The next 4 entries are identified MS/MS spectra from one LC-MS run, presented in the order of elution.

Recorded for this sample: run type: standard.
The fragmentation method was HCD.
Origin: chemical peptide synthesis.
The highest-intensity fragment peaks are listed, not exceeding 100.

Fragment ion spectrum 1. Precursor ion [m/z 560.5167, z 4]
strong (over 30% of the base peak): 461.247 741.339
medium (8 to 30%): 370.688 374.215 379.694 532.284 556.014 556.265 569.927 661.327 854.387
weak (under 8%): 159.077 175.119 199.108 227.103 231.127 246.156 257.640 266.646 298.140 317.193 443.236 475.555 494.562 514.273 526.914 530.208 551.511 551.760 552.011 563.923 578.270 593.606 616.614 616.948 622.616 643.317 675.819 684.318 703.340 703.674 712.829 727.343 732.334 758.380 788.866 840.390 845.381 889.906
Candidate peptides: {"MPWDARRPGGGADGGPEASGAAR": 0.99}
PTMs: none | Chemical formula: C92H143N33O31S | Monoisotopic mass: 2238.0348 Da
Assignments:
  741.339 b15++
  461.247 y5
  854.387 b17++
  532.284 y6
  374.215 y4
  569.927 b17+++
  379.694 y8++
  556.265 p-NH3++++
  370.688 y8-H2O++
  556.014 p-H2O++++
  661.327 y7
  889.906 b18++
  227.103 int(PE)
  712.829 b14++
  643.317 y7-H2O
  494.562 b15+++
  732.334 b15-H2O++
  684.318 b13++
  231.127 y5++
  317.193 y3
  593.606 b18+++
  266.646 y6++
  622.616 b19+++
  514.273 y6-H2O
  475.555 b14+++
  526.914 b16+++
  703.674 y22+++ iso1
  246.156 y2
  257.640 y6-H2O++
  159.077 int(AS)
  199.108 int(PE-CO)
  703.340 y22+++
  530.208 b4
  758.380 y8
  175.119 y1
  845.381 b17-H2O++
  443.236 y5-H2O
  298.140 int(PEA)

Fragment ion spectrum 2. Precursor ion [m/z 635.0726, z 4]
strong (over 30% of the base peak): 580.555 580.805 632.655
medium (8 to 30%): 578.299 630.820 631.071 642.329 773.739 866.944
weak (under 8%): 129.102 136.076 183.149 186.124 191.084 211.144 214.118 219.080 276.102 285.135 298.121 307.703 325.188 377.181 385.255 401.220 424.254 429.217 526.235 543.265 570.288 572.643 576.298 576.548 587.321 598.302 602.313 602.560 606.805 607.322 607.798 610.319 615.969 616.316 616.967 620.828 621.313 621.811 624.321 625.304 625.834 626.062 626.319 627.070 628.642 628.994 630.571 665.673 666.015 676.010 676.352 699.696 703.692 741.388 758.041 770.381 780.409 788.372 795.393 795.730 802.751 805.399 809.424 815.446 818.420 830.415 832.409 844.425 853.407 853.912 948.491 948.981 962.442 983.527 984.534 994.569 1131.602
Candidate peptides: {"MSPLNVYPPGENHMGLADTKIPR": 0.90}
PTMs: none | Chemical formula: C111H177N31O33S2 | Monoisotopic mass: 2536.2566 Da
Assignments:
  580.805 y21++++ iso1
  580.555 y21++++
  632.655 y17+++
  578.299 y16+++
  866.944 y16++
  630.820 p-NH3++++
  631.071 p-NH3++++ iso1
  642.329 b6
  773.739 y21+++
  307.703 y5++
  602.560 y22++++ iso1
  818.420 y15++
  630.571 p-H2O++++
  602.313 y22++++
  703.692 y19+++
  625.304 b6-NH3
  136.076 immonium Y
  219.080 b2
  805.399 b7
  948.491 y17++
  587.321 int(PLNVY)
  424.254 int(PLNV)
  543.265 b5
  429.217 b4
  741.388 y13++
  788.372 b7-NH3
  191.084 a2
  802.751 y22+++
  401.220 a4
  624.321 b6-H2O
  325.188 int(PLN)
  809.424 y15-H2O++
  526.235 b5-NH3
  665.673 y18+++
  962.442 b18++
  377.181 int(NVY)
  298.121 b3-H2O
  385.255 y3

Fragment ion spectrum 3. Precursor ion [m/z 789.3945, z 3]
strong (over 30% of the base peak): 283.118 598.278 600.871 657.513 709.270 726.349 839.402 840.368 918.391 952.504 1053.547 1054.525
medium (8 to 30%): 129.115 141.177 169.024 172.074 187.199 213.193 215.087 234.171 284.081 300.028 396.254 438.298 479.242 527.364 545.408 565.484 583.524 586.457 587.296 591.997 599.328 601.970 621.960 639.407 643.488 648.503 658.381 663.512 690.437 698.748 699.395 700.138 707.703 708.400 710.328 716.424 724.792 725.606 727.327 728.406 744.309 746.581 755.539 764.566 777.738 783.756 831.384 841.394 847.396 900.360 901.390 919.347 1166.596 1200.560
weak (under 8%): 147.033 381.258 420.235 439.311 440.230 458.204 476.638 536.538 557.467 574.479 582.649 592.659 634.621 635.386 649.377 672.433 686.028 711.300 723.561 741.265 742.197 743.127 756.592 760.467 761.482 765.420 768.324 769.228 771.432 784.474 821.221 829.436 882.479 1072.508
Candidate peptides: {"APDSSKASSSPGQLTLLQC(+57.02)GFSK": 0.90}
PTMs: carbamidomethylation on C19 | Chemical formula: C100H164N28O36S | Monoisotopic mass: 2365.1584 Da
Assignments:
  839.402 y7
  1053.547 y9
  726.349 b8-H2O
  952.504 y8
  598.278 y5
  727.327 b8-NH3
  831.384 b9
  1200.560 b13
  901.390 b10-NH3
  420.235 y4-H2O
  1072.508 b12

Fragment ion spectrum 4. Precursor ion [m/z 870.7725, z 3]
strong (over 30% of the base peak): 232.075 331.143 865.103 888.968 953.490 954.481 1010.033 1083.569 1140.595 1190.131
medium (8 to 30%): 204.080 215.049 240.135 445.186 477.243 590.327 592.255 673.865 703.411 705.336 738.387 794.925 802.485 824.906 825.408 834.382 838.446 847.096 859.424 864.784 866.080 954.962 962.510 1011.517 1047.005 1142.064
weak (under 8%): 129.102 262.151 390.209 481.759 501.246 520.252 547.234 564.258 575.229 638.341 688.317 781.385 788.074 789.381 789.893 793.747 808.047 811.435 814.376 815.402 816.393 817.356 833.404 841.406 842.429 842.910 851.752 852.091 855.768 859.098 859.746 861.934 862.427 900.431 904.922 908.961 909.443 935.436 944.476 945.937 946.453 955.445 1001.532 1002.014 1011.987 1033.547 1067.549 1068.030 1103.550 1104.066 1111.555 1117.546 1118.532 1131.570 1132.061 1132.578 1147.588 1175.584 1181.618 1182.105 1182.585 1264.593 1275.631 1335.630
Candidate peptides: {"AC(+57.02)VNFLETSLEAKNAC(+57.02)VLLSQSR": 0.99}
PTMs: carbamidomethylation on C2 and carbamidomethylation on C16 | Chemical formula: C110H184N32O37S2 | Monoisotopic mass: 2609.2942 Da
Assignments:
  1140.595 y20++
  1190.131 y21++
  1010.033 y18++
  232.075 b2
  953.490 y17++
  865.103 p-NH3+++
  888.968 y16++
  331.143 b3
  1083.569 y19++
  703.411 y6
  592.255 b5
  477.243 y4
  838.446 y15++
  590.327 y5
  445.186 b4
  962.510 y8
  705.336 b6
  794.925 y14++
  738.387 y13++
  673.865 y12++
  847.096 y22+++
  802.485 y7
  825.408 b15++ iso1
  204.080 a2
  824.906 b15++
  834.382 b7
  638.341 y11++
  390.209 y3
  1147.588 y10
  904.922 b16++
  575.229 b5-NH3
  688.317 b6-NH3
  564.258 a5
  789.381 b14++
  1067.549 b19++
  1033.547 y9
  1181.618 y21-NH3++
  481.759 y8++
  262.151 y2
  944.476 y17-H2O++
  793.747 y21+++
  935.436 b8
  817.356 b7-NH3
  945.937 b17-NH3++
  816.393 b15-NH3++
  1118.532 b10-NH3
  1264.593 b11
  1117.546 b10-H2O
  1131.570 y20-H2O++
  1335.630 b12